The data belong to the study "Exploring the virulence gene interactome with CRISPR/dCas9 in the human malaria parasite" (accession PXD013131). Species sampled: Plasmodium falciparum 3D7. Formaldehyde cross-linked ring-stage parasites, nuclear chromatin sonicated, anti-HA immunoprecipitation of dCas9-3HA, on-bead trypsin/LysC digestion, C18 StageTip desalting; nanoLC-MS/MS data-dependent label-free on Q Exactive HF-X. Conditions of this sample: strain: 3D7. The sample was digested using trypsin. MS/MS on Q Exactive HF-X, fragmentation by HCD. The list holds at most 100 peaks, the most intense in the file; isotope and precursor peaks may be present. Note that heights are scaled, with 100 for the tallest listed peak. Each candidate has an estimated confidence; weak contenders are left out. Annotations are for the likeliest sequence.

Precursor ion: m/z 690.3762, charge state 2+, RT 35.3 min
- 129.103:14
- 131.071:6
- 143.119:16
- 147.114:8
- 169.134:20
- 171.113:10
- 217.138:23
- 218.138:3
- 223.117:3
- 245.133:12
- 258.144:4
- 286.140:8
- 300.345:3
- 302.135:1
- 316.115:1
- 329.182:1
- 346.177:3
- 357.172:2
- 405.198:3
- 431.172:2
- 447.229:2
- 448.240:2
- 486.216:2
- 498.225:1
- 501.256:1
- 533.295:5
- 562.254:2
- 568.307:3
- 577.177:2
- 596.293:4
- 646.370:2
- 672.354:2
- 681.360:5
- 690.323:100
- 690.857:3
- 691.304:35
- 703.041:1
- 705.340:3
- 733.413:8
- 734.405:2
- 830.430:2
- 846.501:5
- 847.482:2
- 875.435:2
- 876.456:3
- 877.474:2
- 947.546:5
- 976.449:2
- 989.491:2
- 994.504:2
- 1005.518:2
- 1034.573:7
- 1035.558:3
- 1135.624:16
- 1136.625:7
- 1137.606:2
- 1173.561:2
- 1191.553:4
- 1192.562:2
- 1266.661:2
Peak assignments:
147.114  y1 +K
405.198  y3 +EE
533.295  y4 +K
646.370  y5 +I
733.413  y6 +S
846.501  y7 +I
947.546  y8 +T
1034.573  y9 +S
1135.624  y10 +T
568.307  y10++
1266.661  y11 +M
245.133  b2 +LM
346.177  b3 +T
129.103  y1-H2O
258.144  y2-H2O
217.138  a2
681.360  parent-H2O++
1136.625  y10 M+1
Peptide matches: {"LMTSTISIKEEK": 0.99}
Modified residues: none; Formula: C59H106N14O21S; Theoretical neutral mass: 1378.7378 Da; Explained intensity: 33%; From protein: Nuclear segregation protein (PF3D7_0617200, C6KT13); Location: 124-135; Precursor neutral mass: 1378.738 Da